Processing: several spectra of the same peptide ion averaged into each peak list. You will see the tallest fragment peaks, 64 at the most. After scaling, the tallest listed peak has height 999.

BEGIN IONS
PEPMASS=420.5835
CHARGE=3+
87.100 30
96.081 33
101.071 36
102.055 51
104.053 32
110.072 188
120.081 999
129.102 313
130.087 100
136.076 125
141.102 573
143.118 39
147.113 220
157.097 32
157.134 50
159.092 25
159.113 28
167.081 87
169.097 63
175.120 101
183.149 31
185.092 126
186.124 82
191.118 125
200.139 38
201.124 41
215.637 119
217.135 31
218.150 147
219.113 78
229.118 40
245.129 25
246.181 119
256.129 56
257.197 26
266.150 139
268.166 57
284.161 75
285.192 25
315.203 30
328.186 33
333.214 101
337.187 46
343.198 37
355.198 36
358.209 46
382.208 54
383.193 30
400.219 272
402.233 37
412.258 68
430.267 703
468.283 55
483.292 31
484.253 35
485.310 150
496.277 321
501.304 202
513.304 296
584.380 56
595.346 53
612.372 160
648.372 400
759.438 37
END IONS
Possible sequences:
- [Carbamidomethyl]-KVDLVFAPSVK, probability 75%
- K[Carbamidomethyl]VDLVFAPSVK, probability 25%
Source protein: Pantothenate synthetase (panC, P31663)
Ion assignments under the best match: 120.081 is Imm-F, 129.102 is y1-18, 130.087 is y1-17, 141.102 is int. AP-28, 147.113 is y1, 157.097 is int. PS-28, 167.081 is int. PS-18, 169.097 is int. AP, 185.092 is int. PS, 186.124 is b1, 191.118 is int. FA-28, 201.124 is int. DL-28, 215.637 is y4^2, 219.113 is int. FA, 229.118 is int. DL, 246.181 is y2, 256.129 is int. APS, 257.197 is a2, 266.150 is int. PSV-18, 268.166 is b2-17, 284.161 is int. PSV, 285.192 is b2, 315.203 is y3-18, 328.186 is int. VDL, 333.214 is y3, 355.198 is int. APSV, 382.208 is b3-18, 383.193 is b3-17, 400.219 is b3, 412.258 is y4-18, 430.267 is y4, 483.292 is y5-18, 485.310 is a4, 496.277 is b4-17, 501.304 is y5, 513.304 is b4, 584.380 is a5, 595.346 is b5-17, 612.372 is b5, 648.372 is y6, 759.438 is b6

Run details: Species: Escherichia coli. These are HCD spectra.